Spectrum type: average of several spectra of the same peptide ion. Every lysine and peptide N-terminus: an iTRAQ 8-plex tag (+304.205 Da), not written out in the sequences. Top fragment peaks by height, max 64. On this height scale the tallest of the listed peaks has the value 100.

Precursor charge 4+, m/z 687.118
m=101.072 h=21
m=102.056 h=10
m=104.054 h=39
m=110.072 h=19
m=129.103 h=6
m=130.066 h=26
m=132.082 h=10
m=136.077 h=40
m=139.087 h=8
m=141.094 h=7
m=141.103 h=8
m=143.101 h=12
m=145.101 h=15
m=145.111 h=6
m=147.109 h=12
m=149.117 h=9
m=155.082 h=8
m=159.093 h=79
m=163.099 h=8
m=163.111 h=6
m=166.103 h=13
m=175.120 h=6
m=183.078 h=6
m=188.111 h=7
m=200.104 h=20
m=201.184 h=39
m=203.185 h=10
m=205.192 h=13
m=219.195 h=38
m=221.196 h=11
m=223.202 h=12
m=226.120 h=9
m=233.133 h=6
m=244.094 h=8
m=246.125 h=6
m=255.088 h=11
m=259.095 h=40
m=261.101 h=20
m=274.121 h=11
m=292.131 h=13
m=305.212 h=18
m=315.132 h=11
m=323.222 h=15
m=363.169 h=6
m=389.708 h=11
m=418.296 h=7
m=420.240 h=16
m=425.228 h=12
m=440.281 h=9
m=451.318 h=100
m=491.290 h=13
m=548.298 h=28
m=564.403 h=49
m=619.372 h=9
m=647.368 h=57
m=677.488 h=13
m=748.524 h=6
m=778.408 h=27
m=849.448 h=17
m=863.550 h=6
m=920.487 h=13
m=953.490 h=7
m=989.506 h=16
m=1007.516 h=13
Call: DAGVMAASWAQYQAQDALIK (99%)
Chemical formula: C108[13C]14H193N31[15N]2O36S | Calculated monoisotopic mass: 2744.4417 Da | Share of listed intensity explained: 57% | Protein match: Phosphoenolpyruvate carboxylase (ppc, P00864) | Species: Escherichia coli | Residues whose order the peaks leave open: A2-G3, W9-Q15
Assigned peaks:
101.072  immonium Q
104.054  immonium M
136.077  immonium Y
159.093  immonium W
200.104  internal-AQ
244.094  internal-QD
246.125  internal-SW-CO
274.121  internal-SW
292.131  internal-QY
305.212  intact tag
315.132  internal-AQD
363.169  internal-AQY
420.240  b1
451.318  y1
548.298  b3
564.403  y2
619.372  a4
647.368  b4
677.488  y3
748.524  y4
778.408  b5
849.448  b6
863.550  y5
920.487  b7
989.506  b8-H2O
1007.516  b8

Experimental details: The material is from Escherichia coli. Which fragmentation method? HCD.